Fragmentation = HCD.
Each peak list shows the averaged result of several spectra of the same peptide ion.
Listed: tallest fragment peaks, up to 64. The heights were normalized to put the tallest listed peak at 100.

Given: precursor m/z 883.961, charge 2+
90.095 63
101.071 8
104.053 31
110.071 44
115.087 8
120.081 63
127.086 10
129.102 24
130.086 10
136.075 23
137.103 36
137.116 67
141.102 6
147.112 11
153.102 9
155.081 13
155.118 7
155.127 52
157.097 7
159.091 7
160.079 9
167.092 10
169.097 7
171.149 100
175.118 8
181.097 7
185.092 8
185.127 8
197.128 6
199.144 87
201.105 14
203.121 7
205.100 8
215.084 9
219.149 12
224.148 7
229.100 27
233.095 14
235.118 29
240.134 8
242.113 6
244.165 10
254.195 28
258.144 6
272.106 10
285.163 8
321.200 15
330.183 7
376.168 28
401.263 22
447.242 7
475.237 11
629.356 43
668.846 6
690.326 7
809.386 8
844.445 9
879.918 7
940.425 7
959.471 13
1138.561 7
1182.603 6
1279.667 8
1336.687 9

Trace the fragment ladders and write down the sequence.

Precursor m/z = 883.961, charge = 2+, neutral mass = 1765.907 Da.

y series, read from the C-terminus, starting from water plus a proton (19.018):
y1 155.127: +136.109 = K(+8.01)
y2 254.195: +99.068 = V
y3 401.263: +147.068 = F
y5 629.356: +228.093 = a gap (could be D + L/I, or E + V, or M + P, or N + N, in either order)
y7 844.445: +215.089 = a gap (could be N + T, or Q + S, in either order)
y8 959.471: +115.026 = D
y(n) 1182.603: +223.132 = a gap of unknown composition
y(n) 1279.667: +97.064 = P
y(n) 1336.687: +57.020 = G
Final y -> MH+: 430.23 = a gap of unknown composition

b series, N-terminal end first, starting from the mass of a proton (1.007):
b2 199.144: +198.137 = perhaps V + V
b3 330.183: +131.039 = M
b(n) 1138.561: +808.378 = a gap of unknown composition

Joining the ladders at b 330.183 and y 1336.687: 101.05 = T

Partial sequence: [gap 198.137]MTGP[gap 223.132]D[gap 215.089][gap 228.093]FVK[+8.0142].

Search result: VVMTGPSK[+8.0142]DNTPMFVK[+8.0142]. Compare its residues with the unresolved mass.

198.137: VV, 198.137 by calculation
223.132: SK[+8.0142], 223.141 by calculation
215.089: NT, 215.091 by calculation
228.093: PM, 228.093 by calculation
The peptide's calculated mass is 1765.908 Da.

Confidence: 0.99
Fragment matches:
imm M	104.053
imm F	120.081
internal GP-CO	127.086
y1-H2O	137.116
internal GP	155.081
y1	155.127
internal PS-CO	157.097
a2	171.149
internal PS	185.092
b2	199.144
internal PM-CO	201.105
internal MT-CO	205.100
internal MT-H2O	215.084
internal SK[+8.0142]	224.148
internal PM	229.100
internal MT	233.095
internal GPS	242.113
y2	254.195
internal PSK[+8.0142]	321.200
b3	330.183
internal PMF	376.168
y3	401.263
internal PMFV	475.237
y5	629.356
y12^2+	668.846
y7	844.445
y8	959.471
b11	1138.561
y10	1182.603
y11	1279.667
y12	1336.687